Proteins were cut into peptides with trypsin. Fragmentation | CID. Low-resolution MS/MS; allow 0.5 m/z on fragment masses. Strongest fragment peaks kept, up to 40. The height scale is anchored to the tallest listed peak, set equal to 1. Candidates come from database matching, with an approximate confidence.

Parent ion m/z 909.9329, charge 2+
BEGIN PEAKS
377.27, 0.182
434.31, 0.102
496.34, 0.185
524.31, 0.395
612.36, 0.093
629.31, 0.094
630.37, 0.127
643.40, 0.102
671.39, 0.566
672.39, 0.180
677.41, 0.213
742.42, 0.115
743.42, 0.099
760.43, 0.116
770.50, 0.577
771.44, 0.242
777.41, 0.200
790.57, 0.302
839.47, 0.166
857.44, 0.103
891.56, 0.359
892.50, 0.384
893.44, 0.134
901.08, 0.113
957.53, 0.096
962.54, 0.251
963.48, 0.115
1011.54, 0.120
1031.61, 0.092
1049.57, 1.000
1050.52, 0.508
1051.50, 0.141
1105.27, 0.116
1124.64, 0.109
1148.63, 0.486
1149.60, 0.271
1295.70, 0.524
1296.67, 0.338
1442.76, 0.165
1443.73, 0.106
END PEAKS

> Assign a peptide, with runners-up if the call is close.
(-17.03)-QQHFFVSATIQDC(+57.02)VR
Conf.: secure, 99%
Could also be: nothing close

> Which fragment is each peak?
434.31 [y3], 677.41 [y5], 891.56 [y7], 962.54 [y8], 1049.57 [y9], 1148.63 [y10], 1295.70 [y11], 1442.76 [y12], 377.27 [b3], 524.31 [b4], 671.39 [b5], 770.50 [b6], 857.44 [b7], 1031.61 [y9-H2O], 839.47 [b7-H2O], 1011.54 [b9-H2O], 1124.64 [b10-H2O], 496.34 [a4], 643.40 [a5], 742.42 [a6], 790.57 [y6 or y13(2+)], 901.08 [precursor-H2O(2+)], 672.39 [b5 iso1], 771.44 [b6 iso1], 963.48 [y8 iso1], 1050.52 [y9 iso1], 1149.60 [y10 iso1], 1296.67 [y11 iso1], 1443.73 [y12 iso1]

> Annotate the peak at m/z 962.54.
You are looking at y8 at m/z 962.54, which corresponds to the last 8 residues (ATIQDCVR), charge 1+.